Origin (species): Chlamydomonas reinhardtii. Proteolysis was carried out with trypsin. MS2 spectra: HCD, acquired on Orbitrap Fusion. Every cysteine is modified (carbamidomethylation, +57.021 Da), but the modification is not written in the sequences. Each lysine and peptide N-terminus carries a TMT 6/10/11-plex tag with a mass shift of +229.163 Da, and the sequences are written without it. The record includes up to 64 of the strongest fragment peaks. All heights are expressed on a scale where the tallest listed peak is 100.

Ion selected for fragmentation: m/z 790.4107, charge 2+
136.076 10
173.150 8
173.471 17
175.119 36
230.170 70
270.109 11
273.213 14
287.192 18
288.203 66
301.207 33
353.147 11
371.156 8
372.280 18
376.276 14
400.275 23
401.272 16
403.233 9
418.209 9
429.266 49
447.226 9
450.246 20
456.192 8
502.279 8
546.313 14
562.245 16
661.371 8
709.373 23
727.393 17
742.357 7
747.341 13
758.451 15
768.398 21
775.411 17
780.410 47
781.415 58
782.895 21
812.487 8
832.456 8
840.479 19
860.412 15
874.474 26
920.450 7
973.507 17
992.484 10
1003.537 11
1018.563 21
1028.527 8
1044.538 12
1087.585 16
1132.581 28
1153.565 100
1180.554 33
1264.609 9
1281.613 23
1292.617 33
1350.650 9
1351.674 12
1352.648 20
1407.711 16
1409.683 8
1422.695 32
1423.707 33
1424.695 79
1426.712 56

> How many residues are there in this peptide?
12 residues long.

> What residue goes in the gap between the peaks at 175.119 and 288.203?
Difference 113.084, in line with leucine or isoleucine (L/I) (residue mass 113.084).

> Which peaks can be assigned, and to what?
ion	m/z
Y immonium	136.076
y1	175.119
whole tag	230.170
b1	287.192
y2	288.203
a2	372.280
b2	400.275
y3	403.233
prec-H2O^2	781.415
y8	920.450
b8-H2O	1044.538
y10	1180.554
b10	1292.617

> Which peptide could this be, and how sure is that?
GLPYTATEDDIR (confidence 98%)

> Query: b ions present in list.
b1, b2 and b10.